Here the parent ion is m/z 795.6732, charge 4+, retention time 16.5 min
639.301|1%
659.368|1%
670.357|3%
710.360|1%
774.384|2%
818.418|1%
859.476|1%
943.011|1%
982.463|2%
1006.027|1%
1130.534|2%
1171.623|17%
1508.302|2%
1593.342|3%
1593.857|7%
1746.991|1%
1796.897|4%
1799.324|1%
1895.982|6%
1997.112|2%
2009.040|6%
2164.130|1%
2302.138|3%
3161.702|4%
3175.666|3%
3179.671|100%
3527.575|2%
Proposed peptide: HAEFLAQDDGVIHLLHVLPGSASLSLHRF 0.90
Mods: none
Mass error: -1.2 ppm
Matched intensity: 78%
Protein's organism: Escherichia coli
Ion assignments:
y5	659.368
b18+++	670.357
y7	859.476
y11	1171.623
y16	1746.991
b16	1796.897
b17	1895.982
y18	1997.112
b18	2009.040
p	3179.671

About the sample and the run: Sample origin: Escherichia coli. Affinity-purified GFP-mCherry from E. coli; reduction, alkylation, trypsin and chymotrypsin digestion; nanoElute nanoLC on 15 cm C18 column, 21 min gradient; timsTOF Pro with trapped ion mobility. Recorded for this sample: material: affinity-purified GFP-mCherry reporter protein; extract: trypsin and chymotrypsin digest. The protein sample was treated with trypsin for digestion. Instrument: timsTOF Pro.